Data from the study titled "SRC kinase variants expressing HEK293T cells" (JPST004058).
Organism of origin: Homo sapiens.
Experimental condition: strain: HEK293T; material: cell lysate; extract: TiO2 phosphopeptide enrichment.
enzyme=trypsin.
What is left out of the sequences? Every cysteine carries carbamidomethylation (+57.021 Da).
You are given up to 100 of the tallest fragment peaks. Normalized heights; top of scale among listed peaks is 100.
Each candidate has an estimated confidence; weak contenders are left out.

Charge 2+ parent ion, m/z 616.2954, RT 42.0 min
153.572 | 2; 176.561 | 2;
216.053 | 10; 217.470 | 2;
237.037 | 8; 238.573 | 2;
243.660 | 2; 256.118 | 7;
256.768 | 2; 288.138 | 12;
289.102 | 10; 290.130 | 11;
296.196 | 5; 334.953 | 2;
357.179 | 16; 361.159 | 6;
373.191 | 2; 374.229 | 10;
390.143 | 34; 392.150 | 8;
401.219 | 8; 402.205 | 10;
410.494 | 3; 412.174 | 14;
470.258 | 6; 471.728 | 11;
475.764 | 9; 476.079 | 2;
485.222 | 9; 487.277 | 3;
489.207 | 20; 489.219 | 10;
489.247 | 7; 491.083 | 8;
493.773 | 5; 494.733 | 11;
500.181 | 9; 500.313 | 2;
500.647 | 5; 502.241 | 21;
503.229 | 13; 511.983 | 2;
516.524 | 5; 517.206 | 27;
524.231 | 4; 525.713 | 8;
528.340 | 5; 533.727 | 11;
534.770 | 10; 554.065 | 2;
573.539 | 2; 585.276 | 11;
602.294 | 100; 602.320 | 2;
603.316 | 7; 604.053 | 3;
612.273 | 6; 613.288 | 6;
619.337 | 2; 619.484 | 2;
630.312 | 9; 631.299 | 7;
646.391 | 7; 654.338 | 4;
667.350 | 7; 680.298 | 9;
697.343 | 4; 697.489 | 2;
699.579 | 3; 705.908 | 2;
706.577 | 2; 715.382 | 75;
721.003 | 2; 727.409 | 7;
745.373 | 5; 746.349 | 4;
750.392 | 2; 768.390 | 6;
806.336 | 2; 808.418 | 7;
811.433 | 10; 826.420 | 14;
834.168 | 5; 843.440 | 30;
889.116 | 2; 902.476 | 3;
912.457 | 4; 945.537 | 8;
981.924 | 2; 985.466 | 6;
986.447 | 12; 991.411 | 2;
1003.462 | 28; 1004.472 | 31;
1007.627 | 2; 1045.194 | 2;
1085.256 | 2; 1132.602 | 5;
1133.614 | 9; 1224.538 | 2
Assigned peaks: a3 = 361.159, y2 = 390.143, y3 = 489.207, b4-NH3 = 500.181, y7²⁺ = 502.241, b4 = 517.206, y4-NH3 = 585.276, y4 = 602.294, b5-H2O = 612.273, y5 = 715.382, y6-NH3 = 826.420, y6 = 843.440, y7-NH3 = 986.447, y7 = 1003.462, y7 13C = 1004.472
Top candidate: DLCQLLVY[+79.9663]K
ID confidence: confident
Modifications: phosphorylation on Y8; Elemental formula: C52H87N12O18PS; Precursor mass error: +3.5 ppm; Share of listed intensity explained: 47%; Bond coverage: 6 of 8; From protein: Growth factor receptor-bound protein 10 (GRB10, Q13322); Position in protein: 192-200; Taxon: Homo sapiens; Precursor neutral mass: 1230.576 Da; Stretches of unproven order: D1-L2, Y8-K9